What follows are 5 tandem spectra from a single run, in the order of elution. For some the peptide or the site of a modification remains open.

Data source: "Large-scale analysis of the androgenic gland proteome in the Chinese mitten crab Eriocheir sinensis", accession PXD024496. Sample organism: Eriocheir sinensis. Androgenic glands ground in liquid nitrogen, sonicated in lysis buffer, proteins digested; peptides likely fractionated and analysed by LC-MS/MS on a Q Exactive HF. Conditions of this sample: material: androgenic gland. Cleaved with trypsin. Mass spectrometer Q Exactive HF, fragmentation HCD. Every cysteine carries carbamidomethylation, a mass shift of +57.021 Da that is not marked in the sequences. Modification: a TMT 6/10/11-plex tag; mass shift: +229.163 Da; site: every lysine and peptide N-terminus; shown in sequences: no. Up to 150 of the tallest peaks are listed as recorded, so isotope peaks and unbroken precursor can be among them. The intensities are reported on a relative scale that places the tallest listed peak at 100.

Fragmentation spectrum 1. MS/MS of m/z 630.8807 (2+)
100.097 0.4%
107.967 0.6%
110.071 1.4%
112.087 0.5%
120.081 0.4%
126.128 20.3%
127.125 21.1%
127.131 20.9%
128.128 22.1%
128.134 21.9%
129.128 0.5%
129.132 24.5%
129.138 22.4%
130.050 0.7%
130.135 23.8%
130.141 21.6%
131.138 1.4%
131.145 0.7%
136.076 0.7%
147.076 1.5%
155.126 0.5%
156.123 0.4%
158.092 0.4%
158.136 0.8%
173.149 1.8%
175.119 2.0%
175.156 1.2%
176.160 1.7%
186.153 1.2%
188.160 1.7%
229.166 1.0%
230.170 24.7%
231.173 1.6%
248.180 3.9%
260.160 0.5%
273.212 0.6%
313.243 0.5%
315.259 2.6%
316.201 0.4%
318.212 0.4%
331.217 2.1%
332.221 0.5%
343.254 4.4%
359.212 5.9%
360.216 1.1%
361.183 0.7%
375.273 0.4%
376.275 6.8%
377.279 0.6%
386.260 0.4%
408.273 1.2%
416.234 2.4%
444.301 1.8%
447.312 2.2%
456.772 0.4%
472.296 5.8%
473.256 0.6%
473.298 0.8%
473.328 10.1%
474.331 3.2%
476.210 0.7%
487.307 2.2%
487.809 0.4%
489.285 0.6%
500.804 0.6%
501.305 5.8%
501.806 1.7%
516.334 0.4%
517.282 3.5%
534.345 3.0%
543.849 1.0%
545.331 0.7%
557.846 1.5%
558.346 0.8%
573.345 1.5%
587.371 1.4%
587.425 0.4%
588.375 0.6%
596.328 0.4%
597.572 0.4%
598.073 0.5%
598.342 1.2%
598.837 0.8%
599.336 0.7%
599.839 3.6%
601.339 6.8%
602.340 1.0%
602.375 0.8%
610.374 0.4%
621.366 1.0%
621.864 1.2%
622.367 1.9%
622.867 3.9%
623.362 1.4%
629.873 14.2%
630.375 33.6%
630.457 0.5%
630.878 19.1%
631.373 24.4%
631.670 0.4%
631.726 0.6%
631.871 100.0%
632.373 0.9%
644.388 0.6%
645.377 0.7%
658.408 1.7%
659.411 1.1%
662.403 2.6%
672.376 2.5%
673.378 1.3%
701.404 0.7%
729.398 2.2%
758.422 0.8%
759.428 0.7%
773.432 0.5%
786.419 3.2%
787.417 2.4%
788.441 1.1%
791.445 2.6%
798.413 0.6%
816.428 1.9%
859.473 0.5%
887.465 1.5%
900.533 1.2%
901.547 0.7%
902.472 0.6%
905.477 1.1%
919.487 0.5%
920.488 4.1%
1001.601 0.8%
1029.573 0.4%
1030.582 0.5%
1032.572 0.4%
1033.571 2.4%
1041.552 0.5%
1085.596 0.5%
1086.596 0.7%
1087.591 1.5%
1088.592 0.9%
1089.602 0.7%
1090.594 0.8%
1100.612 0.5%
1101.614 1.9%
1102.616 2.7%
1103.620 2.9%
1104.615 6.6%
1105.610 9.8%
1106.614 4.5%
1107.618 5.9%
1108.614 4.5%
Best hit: EIEANPK as its M+2 isotope 0.90
Calculated mass: 1257.7334 Da | Backbone bonds with an ion: 6 of 6
Peak identities: 630.375: parent(2+)+i; 230.170: whole tag; 129.132: reporter ion; 130.135: reporter ion; 129.138: reporter ion; 128.128: reporter ion; 128.134: reporter ion; 130.141: reporter ion; 127.125: reporter ion; 127.131: reporter ion; 126.128: reporter ion; 630.878: parent(2+)+2i; 629.873: parent(2+); 473.328: y(2); 376.275: y(1); 601.339: b(3); 359.212: b(1); 472.296: b(2); 474.331: y(2)+i; 786.419: b(5); 672.376: b(4); 787.417: b(5)+i; 331.217: a(1); 622.367: parent-NH3(2+)+2i; 444.301: a(2); 658.408: y(4); 231.173: whole tag+i; 573.345: a(3); 131.138: reporter ion; 587.371: y(3); 673.378: b(4)+i; 621.864: parent-NH3(2+)+i; 900.533: y(6); 360.216: b(1)+i; 659.411: y(4)+i; 621.366: parent-NH3(2+); 602.340: b(3)+i; 758.422: a(5); 473.298: b(2)+i; 759.428: a(5)+i; 131.145: reporter ion; 377.279: y(1)+i; 588.375: y(3)+i; 332.221: a(1)+i; 129.128: reporter ion

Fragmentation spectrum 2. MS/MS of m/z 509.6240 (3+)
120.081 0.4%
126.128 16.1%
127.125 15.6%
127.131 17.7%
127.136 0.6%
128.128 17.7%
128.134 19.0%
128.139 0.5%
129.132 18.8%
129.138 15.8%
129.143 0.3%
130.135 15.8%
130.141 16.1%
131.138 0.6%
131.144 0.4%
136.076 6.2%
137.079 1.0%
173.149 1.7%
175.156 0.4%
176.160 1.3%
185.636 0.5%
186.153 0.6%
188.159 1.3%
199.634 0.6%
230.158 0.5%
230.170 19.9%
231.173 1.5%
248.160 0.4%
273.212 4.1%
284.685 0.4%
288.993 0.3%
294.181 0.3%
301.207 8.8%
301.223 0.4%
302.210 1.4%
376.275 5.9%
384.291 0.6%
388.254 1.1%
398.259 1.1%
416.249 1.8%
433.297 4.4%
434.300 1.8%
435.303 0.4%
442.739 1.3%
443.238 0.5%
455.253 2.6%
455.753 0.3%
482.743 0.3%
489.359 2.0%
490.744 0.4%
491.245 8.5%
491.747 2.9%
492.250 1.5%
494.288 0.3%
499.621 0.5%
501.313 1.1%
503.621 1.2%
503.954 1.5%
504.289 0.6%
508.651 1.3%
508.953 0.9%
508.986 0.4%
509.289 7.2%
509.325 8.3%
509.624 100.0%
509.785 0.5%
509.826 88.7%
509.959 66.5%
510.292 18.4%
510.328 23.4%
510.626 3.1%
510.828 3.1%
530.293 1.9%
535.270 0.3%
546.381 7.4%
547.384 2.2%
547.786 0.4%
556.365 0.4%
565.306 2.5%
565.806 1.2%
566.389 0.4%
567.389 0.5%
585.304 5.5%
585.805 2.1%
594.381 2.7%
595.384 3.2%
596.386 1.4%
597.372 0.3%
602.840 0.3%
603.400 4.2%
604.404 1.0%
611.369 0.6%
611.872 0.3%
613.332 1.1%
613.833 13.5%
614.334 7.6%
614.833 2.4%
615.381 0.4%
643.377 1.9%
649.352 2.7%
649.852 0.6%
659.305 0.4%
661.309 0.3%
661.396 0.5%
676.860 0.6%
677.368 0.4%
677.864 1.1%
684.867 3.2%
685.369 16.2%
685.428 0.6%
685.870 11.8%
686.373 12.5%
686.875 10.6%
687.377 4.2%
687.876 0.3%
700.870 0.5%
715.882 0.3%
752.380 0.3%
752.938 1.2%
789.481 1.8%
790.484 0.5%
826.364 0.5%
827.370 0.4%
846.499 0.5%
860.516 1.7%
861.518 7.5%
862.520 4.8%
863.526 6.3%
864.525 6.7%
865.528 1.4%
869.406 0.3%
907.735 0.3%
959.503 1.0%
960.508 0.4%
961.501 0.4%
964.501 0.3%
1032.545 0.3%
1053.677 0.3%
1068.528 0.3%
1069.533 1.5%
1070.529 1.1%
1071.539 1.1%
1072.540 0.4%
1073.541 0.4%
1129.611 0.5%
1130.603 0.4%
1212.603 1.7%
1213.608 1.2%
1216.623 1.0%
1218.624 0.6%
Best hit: APPVYSDLGK plus a sodium ion in place of a proton (+21.982 Da), site not determined 0.90
Peak identities: 509.624: parent(3+); 509.959: parent(3+)+i; 230.170: whole tag; 128.134: reporter ion; 129.132: reporter ion; 510.292: parent(3+)+2i; 127.131: reporter ion; 128.128: reporter ion; 126.128: reporter ion; 130.141: reporter ion; 129.138: reporter ion; 130.135: reporter ion; 127.125: reporter ion; 613.833: y(9)(2+); 301.207: b(1); 614.334: y(9)(2+)+i; 546.381: y(3); 136.076: imm Y; 376.275: y(1); 433.297: y(2); 273.212: a(1); 510.626: parent(3+)+3i; 594.381: b(4); 565.306: y(8)(2+); 614.833: y(9)(2+)+2i; 547.384: y(3)+i; 434.300: y(2)+i; 503.954: parent-NH3(3+); 231.173: whole tag+i; 302.210: b(1)+i; 503.621: parent-H2O(3+); 565.806: y(8)(2+)+i; 398.259: b(2); 137.079: imm Y+i; 131.138: reporter ion; 127.136: reporter ion; 504.289: parent-NH3(3+)+i; 1129.611: y(8); 128.139: reporter ion; 566.389: a(4); 435.303: y(2)+2i; 131.144: reporter ion; 1032.545: y(7); 294.181: internal-PPV; 129.143: reporter ion

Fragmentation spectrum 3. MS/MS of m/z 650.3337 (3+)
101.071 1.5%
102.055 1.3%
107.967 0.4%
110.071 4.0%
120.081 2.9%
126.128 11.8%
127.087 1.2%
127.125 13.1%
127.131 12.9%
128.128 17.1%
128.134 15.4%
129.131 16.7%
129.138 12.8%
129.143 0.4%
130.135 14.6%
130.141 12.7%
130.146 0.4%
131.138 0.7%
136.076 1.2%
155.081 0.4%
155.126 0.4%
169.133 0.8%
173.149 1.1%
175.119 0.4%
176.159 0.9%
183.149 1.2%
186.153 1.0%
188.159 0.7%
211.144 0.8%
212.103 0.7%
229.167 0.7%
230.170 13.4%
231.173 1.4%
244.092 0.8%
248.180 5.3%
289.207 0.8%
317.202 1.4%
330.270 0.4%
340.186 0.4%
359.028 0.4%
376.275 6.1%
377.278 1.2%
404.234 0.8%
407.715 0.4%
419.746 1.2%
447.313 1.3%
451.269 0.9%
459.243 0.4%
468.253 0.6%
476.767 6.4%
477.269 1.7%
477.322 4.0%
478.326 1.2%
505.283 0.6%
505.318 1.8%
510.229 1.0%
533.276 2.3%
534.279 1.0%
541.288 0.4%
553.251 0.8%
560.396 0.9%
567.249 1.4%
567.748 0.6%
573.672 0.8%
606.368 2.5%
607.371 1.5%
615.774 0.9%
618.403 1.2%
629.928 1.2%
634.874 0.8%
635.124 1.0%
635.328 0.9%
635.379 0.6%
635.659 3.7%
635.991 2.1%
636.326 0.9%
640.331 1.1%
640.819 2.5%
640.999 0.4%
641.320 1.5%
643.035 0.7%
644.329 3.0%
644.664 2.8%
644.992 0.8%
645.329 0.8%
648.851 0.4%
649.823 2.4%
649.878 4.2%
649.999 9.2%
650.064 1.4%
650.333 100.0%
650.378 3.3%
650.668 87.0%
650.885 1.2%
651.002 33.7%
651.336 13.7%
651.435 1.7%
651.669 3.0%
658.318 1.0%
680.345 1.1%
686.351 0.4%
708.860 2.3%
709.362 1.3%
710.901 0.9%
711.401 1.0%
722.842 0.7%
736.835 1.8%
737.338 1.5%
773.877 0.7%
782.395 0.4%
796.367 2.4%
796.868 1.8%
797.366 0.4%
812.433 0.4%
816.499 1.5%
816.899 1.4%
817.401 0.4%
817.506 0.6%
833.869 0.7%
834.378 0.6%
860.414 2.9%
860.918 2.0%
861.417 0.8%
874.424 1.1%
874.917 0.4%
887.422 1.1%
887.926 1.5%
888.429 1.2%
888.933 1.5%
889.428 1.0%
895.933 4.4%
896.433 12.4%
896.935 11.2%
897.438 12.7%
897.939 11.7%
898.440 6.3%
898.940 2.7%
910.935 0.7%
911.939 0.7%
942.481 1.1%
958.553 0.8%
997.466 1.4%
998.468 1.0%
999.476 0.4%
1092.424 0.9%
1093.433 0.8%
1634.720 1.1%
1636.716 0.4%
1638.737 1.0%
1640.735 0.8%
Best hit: no confident match

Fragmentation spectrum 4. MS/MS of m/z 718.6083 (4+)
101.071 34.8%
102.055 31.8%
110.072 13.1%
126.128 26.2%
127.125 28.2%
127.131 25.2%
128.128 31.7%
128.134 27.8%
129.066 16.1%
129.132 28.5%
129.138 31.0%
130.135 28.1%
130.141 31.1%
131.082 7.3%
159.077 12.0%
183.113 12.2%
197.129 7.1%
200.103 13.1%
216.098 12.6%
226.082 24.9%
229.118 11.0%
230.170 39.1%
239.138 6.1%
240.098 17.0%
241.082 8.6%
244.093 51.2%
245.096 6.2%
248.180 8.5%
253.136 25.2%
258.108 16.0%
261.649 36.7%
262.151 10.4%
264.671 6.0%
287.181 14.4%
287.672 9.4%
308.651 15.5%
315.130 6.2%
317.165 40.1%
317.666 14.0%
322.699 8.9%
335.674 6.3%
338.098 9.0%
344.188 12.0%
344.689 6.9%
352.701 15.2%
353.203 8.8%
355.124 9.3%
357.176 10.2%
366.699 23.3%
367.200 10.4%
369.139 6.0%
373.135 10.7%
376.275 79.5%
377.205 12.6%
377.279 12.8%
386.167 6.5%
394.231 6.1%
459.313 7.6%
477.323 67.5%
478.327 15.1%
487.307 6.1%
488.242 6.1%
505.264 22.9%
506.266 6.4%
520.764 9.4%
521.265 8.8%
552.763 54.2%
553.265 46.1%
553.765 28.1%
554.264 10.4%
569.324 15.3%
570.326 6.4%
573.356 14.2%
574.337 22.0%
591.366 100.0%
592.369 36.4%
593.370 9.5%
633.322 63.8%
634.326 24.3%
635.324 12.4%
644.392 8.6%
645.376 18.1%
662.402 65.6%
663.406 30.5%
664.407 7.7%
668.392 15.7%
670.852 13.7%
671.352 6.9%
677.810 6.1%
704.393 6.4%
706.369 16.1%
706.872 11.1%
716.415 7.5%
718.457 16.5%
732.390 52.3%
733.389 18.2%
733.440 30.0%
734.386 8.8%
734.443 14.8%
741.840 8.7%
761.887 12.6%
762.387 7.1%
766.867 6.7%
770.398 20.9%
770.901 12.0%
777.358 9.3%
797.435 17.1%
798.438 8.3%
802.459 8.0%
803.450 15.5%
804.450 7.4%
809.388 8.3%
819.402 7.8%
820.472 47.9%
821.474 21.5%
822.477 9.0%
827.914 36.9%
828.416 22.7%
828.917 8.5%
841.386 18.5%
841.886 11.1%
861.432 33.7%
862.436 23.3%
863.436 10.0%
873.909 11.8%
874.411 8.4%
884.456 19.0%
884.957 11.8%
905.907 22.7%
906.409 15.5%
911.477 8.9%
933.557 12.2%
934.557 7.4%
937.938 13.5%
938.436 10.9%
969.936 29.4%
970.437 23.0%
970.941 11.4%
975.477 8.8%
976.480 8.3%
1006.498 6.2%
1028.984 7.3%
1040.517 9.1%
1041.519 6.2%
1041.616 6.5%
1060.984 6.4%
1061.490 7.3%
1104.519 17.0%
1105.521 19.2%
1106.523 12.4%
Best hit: M[Oxidation]QQVENELDQAQEQLSAANTK plus a sodium ion in place of a proton (+21.982 Da), site not determined 0.90
Peak identities: 591.366: y(3); 376.275: y(1); 477.323: y(2); 662.402: y(4); 633.322: b(3); 732.390: b(4); 244.093: internal-EN; 820.472: y(6); 230.170: whole tag; 827.914: y(13)(2+); 592.369: y(3)+i; 101.071: imm Q; 861.432: b(5); 102.055: imm E; 128.128: reporter ion; 130.141: reporter ion; 129.138: reporter ion; 663.406: y(4)+i; 733.440: y(5); 129.132: reporter ion; 127.125: reporter ion; 130.135: reporter ion; 128.134: reporter ion; 126.128: reporter ion; 127.131: reporter ion; 226.082: internal-EN-H2O; 634.326: b(3)+i; 862.436: b(5)+i; 505.264: b(2); 828.416: y(13)(2+)+i; 574.337: y(3)-NH3; 821.474: y(6)+i; 770.398: y(12)(2+); 1105.521: b(7)+i; 884.456: y(14)(2+); 733.389: b(4)+i; 645.376: y(4)-NH3; 797.435: b(5)-CH4SO; 1104.519: b(7); 706.369: y(11)(2+); 668.392: b(4)-CH4SO; 803.450: y(6)-NH3; 569.324: b(3)-CH4SO; 478.327: y(2)+i; 734.443: y(5)+i; 287.181: y(3)-H2O(2+); 573.356: y(3)-H2O; 670.852: y(10)(2+); 200.103: internal-QA; 377.279: y(1)+i; 377.205: b(1); 761.887: y(12)-NH3(2+); 216.098: internal-NT; 635.324: b(3)+2i; 1106.523: b(7)+2i; 933.557: y(7); 770.901: y(12)(2+)+i; 159.077: internal-SA; 884.957: y(14)(2+)+i; 706.872: y(11)(2+)+i; 229.118: internal-VE; 373.135: internal-ENE; 357.176: internal-QVE; 863.436: b(5)+2i; 593.370: y(3)+2i; 287.672: y(3)-NH3(2+); 355.124: internal-ENE-H2O; 1040.517: b(7)-CH4SO; 822.477: y(6)+2i; 322.699: y(4)-H2O(2+); 911.477: b(6)-CH4SO; 975.477: b(6); 734.386: b(4)+2i; 644.392: y(4)-H2O; 828.917: y(13)(2+)+2i; 798.438: b(5)-CH4SO+i; 976.480: b(6)+i; 802.459: y(6)-H2O; 819.402: y(13)-NH3(2+); 664.407: y(4)+2i; 459.313: y(2)-H2O; 716.415: y(5)-NH3; 934.557: y(7)+i; 804.450: y(6)-NH3+i; 131.082: internal-SA-CO; 762.387: y(12)-NH3(2+)+i; 671.352: y(10)(2+)+i; 506.266: b(2)+i; 704.393: a(4); 570.326: b(3)-CH4SO+i; 245.096: internal-EN+i; 315.130: internal-DQA; 1041.519: b(7)-CH4SO+i; 488.242: b(2)-NH3

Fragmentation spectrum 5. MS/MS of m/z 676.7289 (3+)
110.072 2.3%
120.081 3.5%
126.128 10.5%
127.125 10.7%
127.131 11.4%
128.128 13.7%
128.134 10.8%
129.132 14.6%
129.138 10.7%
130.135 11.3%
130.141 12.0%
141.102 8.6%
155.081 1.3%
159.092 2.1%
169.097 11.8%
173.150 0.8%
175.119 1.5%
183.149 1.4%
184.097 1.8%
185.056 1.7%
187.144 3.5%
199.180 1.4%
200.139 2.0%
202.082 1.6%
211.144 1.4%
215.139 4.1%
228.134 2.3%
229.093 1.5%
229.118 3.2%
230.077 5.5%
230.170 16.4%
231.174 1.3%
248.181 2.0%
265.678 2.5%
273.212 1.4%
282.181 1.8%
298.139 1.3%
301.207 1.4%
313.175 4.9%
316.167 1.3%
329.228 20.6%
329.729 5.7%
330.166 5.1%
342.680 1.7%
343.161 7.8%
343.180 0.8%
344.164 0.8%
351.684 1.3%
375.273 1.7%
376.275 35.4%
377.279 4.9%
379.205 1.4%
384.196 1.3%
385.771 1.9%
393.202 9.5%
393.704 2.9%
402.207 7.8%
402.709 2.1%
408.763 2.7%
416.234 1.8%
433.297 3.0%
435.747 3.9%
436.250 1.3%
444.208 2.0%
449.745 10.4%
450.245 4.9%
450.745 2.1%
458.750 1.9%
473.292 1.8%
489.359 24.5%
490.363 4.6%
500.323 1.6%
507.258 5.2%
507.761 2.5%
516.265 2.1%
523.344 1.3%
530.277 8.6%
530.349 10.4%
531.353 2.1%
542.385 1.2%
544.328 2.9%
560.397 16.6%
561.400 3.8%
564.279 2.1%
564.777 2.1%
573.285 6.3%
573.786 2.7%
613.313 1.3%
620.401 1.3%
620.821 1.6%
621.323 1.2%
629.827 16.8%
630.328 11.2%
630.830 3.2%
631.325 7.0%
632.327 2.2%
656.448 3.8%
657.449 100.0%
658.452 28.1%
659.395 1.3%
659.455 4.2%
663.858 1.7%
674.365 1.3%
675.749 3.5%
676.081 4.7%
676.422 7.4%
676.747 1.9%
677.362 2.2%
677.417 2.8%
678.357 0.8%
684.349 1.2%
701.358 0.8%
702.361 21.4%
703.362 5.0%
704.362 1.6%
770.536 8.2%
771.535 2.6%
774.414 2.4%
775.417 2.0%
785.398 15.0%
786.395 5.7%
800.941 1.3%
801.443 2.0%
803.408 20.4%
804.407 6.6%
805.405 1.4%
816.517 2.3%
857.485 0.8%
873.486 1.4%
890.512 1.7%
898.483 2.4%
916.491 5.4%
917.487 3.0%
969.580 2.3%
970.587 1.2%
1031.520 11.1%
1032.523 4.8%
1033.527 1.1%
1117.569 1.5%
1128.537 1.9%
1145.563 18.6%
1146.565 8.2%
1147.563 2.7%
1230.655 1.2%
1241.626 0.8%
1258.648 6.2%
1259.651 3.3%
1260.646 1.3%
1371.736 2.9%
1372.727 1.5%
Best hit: ANDTATIN[Deamidated]NLLPAIK 0.98
Calculated mass: 2027.1669 Da | Precursor error: -1.0 ppm | Backbone bonds with an ion: 12 of 14
Peak identities: 657.449: y(4); 376.275: y(1); 658.452: y(4)+i; 489.359: y(2); 702.361: b(5); 329.228: y(4)(2+); 803.408: b(6); 1145.563: b(9); 560.397: y(3); 230.170: whole tag; 785.398: b(6)-H2O; 129.132: reporter ion; 128.128: reporter ion; 130.141: reporter ion; 169.097: internal-PA; 127.131: reporter ion; 130.135: reporter ion; 1031.520: b(8); 128.134: reporter ion; 127.125: reporter ion; 129.138: reporter ion; 126.128: reporter ion; 530.277: b(3); 141.102: internal-PA-CO; 770.536: y(5); 1146.565: b(9)+i; 343.161: internal-IN[Deamidated]N; 804.407: b(6)+i; 1258.648: b(10); 329.729: y(4)(2+)+i; 786.395: b(6)-H2O+i; 230.077: internal-ND; 916.491: b(7); 330.166: internal-TIN[Deamidated]; 703.362: b(5)+i; 377.279: y(1)+i; 1032.523: b(8)+i; 490.363: y(2)+i; 659.455: y(4)+2i; 215.139: internal-TI; 561.400: y(3)+i; 187.144: internal-TI-CO; 1259.651: b(10)+i; 229.118: internal-IN[Deamidated]; 917.487: b(7)+i; 1371.736: b(11); 1147.563: b(9)+2i; 771.535: y(5)+i; 898.483: b(7)-H2O; 228.134: internal-NL; 200.139: internal-NL-CO; 775.417: a(6); 444.208: internal-TIN[Deamidated]N; 385.771: y(5)(2+); 1128.537: b(9)-NH3; 282.181: internal-LPA; 202.082: internal-ND-CO; 704.362: b(5)+2i; 1117.569: a(9); 805.405: b(6)+2i; 211.144: internal-LP; 273.212: a(1); 301.207: b(1); 183.149: internal-LP-CO; 674.365: a(5); 231.174: whole tag+i; 1260.646: b(10)+2i; 613.313: b(4)-H2O; 1230.655: a(10); 684.349: b(5)-H2O; 542.385: y(3)-H2O; 1033.527: b(8)+2i; 1241.626: b(10)-NH3; 344.164: internal-IN[Deamidated]N+i